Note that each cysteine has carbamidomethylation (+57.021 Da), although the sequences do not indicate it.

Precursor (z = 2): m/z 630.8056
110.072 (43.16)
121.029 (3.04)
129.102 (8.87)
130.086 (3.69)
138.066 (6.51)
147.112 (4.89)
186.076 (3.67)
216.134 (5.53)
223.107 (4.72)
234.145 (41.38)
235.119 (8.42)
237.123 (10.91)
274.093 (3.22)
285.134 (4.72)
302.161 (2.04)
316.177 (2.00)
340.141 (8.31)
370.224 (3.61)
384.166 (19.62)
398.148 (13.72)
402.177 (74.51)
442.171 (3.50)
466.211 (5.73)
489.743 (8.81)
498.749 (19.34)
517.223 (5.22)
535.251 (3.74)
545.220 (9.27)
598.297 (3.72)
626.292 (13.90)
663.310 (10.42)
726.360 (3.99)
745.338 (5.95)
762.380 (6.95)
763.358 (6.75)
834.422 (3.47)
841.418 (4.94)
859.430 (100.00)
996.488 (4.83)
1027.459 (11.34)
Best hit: TYHPVGAWDSK
Probability correct: 0.99
Chemical formula: C58H81N15O17
Error: +2.5 ppm
Matched intensity: 81%
Observed mass: 1259.597 Da
Peak labels: {"859.430": "y8", "402.177": "b3", "110.072": "immonium H", "234.145": "y2", "384.166": "b3-H2O", "498.749": "y9(2+)", "626.292": "internal PVGAWD", "1027.459": "b9", "237.123": "a2", "663.310": "y6", "129.102": "y1-H2O", "489.743": "y9-H2O(2+)", "235.119": "internal HP", "762.380": "y7", "216.134": "y2-H2O", "841.418": "y8-H2O", "147.112": "y1", "996.488": "y9", "726.360": "b7", "535.251": "y4", "598.297": "b5", "130.086": "y1-NH3"}

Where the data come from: Organism of origin: Homo sapiens. How were the ions fragmented? By HCD.